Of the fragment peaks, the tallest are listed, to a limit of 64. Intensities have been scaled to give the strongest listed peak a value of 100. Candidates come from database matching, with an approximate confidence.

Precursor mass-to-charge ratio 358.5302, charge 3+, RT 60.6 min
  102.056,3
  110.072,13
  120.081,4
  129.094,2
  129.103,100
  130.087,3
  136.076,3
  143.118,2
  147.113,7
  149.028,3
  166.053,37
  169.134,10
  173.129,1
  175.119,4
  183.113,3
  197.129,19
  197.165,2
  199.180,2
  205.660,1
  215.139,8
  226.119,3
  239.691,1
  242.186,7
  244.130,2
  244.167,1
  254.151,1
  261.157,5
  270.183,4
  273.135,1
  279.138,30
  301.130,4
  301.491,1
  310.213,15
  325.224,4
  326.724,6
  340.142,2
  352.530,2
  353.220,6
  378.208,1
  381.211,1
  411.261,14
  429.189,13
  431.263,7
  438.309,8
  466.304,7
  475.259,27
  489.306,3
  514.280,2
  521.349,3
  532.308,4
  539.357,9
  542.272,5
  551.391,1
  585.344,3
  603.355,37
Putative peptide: HYGALTGLNK
Estimated confidence: high
Runners-up: nothing close
PTMs: none
Matched intensity: 37%
Bonds covered: 6 of 9
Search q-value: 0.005
Neutral mass: 1072.569 Da
Residues whose order the peaks leave open: H1-Y2, G3-A4, G7-L8
Matched peaks: 129.10 = y1-H2O, 110.07 = immonium H, 429.19 = b4, 431.26 = y4, 147.11 = y1, 261.16 = y2, 542.27 = b5, 532.31 = y5, 301.13 = b2, 136.08 = immonium Y, 130.09 = y1-NH3, 514.28 = a5, 244.13 = y2-NH3, 352.53 = precursor-H2O^3, 340.14 = b3-H2O, 273.14 = a2

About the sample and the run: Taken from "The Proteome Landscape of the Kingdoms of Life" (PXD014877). Conditions of this sample: organism: Gallus gallus; fraction: high-pH fraction 7. Protease: trypsin. Which instrument and fragmentation? Q Exactive and HCD.